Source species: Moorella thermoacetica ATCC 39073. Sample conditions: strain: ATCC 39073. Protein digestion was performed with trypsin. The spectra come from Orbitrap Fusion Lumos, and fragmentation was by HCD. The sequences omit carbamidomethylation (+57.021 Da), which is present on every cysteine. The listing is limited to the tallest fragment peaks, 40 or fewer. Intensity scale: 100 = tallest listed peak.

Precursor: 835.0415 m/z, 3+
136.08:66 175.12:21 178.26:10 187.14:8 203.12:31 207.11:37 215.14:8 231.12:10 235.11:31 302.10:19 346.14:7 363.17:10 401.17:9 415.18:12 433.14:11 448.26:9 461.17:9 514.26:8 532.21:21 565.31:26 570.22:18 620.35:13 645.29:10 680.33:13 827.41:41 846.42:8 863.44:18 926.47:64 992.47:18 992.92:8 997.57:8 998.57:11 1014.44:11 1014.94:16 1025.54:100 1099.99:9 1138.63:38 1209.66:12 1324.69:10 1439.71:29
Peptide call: YAAGIYYSPDASTLENELQGFR, carrying a calcium ion in place of two protons (+37.947 Da) at an undetermined site
Match probability: 40%
Runners-up: anything else - 60%
Annotated peaks: 136.08 [Imm-Y]; 175.12 [y1]; 207.11 [a2]; 235.11 [b2]; 363.17 [b4]; 620.35 [y5]; 846.42 [y7-NH3]; 863.44 [y7]; 1014.44 [y17^2]; 1014.94 [y17^2 isotope]